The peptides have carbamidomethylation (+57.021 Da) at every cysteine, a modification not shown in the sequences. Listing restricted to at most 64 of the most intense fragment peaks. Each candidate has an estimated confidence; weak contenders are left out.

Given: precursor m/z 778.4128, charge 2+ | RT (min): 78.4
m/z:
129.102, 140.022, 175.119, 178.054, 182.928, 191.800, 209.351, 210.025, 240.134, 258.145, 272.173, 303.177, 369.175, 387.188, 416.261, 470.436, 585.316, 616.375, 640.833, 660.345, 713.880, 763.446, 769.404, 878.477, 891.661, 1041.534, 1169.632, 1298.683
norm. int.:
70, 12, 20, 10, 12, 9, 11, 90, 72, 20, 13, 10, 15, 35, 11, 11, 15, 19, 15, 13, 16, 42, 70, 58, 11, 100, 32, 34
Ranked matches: {"EKEKYDFTVLQR": "99%"}
Mods: none | Cleavages seen: 10 of 11 | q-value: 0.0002 | Residues whose order the peaks leave open: T8-V9
Interpreted peaks:
  175.12 y(1)
  303.18 y(2)
  416.26 y(3)
  616.38 y(5)
  763.45 y(6)
  878.48 y(7)
  1041.53 y(8)
  1169.63 y(9)
  585.32 y(9)(2+)
  1298.68 y(10)
  713.88 y(11)(2+)
  258.15 b(2)
  387.19 b(3)
  640.83 y(10)-18(2+)
  240.13 b(2)-18
  369.18 b(3)-18
  660.35 b(5)-18
  769.40 precursor-18(2+)

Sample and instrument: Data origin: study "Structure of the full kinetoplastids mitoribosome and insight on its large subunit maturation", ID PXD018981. Species in the dataset: Leishmania tarentolae and Trypanosoma cruzi cruzi. Cleavage enzyme: trypsin. Instrument | Q Exactive.